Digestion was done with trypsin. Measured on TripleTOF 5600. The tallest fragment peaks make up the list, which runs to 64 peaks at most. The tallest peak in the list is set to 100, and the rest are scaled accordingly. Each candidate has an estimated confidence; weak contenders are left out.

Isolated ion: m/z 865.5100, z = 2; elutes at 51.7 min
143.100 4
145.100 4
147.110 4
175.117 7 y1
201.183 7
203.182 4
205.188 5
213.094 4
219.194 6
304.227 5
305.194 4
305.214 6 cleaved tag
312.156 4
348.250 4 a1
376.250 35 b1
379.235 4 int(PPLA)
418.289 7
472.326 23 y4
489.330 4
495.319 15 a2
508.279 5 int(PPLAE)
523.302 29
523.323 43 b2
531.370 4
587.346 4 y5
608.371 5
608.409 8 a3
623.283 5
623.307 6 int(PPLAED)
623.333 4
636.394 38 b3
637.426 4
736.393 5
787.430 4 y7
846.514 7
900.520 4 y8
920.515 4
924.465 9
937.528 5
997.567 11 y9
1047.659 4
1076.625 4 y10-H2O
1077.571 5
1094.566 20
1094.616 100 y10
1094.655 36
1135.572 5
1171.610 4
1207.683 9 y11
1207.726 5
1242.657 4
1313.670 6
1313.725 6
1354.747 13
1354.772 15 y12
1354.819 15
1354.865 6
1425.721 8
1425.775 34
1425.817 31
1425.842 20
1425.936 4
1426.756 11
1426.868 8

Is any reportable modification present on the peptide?
Yes; an iTRAQ 8-plex tag on the N-terminus.

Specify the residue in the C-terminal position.
Residue: arginine (R).

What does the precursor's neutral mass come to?
Evaluating 2 × (m/z − 1.00728) gives 1729.005 Da.

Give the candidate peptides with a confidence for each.
[iTRAQ8plex]-AFIPPLAEDLLAR
Conf.: 99%

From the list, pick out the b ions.
b1, b2 and b3.

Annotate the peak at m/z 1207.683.
m/z 1207.683 is identified as y11, representing the last 11 residues (IPPLAEDLLAR), charge 1+.

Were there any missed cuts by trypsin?
It has none.